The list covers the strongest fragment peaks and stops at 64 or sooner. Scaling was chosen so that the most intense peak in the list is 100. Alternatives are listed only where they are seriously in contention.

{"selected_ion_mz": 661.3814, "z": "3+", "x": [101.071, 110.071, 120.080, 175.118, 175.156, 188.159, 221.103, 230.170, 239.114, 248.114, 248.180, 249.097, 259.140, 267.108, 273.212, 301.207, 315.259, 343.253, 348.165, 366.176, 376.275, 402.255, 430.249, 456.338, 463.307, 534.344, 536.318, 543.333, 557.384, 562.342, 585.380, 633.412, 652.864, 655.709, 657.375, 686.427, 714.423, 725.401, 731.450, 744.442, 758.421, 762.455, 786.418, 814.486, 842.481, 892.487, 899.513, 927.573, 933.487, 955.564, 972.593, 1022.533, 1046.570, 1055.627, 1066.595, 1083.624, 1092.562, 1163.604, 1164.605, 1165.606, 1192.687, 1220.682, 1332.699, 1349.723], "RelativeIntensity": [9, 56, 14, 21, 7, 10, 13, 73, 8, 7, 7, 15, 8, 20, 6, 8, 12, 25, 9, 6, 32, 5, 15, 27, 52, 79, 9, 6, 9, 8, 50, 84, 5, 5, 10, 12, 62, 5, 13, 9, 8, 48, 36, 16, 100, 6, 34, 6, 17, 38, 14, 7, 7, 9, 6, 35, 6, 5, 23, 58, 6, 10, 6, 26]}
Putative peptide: (tmt)-LLEEQLQHEVASK(tmt), near certain, 99%
Molecular formula: C82[13C]8H150N20[15N]2O27; Mass error: -1.3 ppm; Share of listed intensity explained: 73%; Cleavages seen: 12 of 12; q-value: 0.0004
Peaks accounted for:
376.275,y1
463.307,y2
534.344,y3
633.412,y4
762.455,y5
899.513,y6
343.253,b1
456.338,b2
585.380,b3
714.423,b4
842.481,b5
955.564,b6
1083.624,b7
1220.682,b8
1349.723,b9
744.442,y5-H2O
1066.595,b7-NH3
1332.699,b9-NH3
315.259,a1
557.384,a3
686.427,a4
814.486,a5
927.573,a6
1055.627,a7
1192.687,a8
655.709,p-NH3+++
239.114,internal-HE-CO
249.097,internal-HE-H2O
267.108,internal-HE
348.165,internal-HEV-H2O
366.176,internal-HEV
101.071,immonium Q
110.071,immonium H
230.170,whole tag

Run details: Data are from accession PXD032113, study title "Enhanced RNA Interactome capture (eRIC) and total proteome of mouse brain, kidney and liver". Organism: Mus musculus. The sample: strain: C57BL/6J; genotype: wild type. Enzyme: trypsin. The experiment used Orbitrap Fusion Lumos as its mass spectrometer.